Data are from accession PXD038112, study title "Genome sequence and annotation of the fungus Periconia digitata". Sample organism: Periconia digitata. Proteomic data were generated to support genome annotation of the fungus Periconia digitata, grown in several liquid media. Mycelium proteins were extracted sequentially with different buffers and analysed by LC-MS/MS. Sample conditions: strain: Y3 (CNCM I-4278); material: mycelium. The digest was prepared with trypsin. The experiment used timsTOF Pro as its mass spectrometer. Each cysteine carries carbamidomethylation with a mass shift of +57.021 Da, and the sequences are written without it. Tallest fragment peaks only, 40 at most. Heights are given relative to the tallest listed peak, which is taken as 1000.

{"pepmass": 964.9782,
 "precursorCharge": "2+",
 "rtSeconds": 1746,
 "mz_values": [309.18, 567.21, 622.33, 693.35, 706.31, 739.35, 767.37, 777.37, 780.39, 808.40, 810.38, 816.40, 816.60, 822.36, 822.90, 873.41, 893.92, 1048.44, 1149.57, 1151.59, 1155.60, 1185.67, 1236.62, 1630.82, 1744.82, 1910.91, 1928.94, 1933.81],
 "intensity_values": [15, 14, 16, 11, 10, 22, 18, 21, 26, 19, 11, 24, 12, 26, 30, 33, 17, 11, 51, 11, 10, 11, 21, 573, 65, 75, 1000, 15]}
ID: LANPPEASPVLSGDDATFK
Match probability: 0.90
Not ruled out: none
Modifications: none | Molecular formula: C85H133N21O30 | Matched intensity: 36% | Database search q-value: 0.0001 | From protein: NAD(P)-binding protein (PDIGIT_LOCUS10507, A0A9W4UK09) | Protein positions: 11-29 | Precursor neutral mass: 1927.942 Da | Residues whose order the peaks leave open: L1-A2, P5-A7, P9-K19
Identified fragments:
ion	m/z
b7	693.35
y15²⁺	767.37
b8	780.39
y8-H2O	822.36
y11	1149.57
y12	1236.62
y16	1630.82
y17	1744.82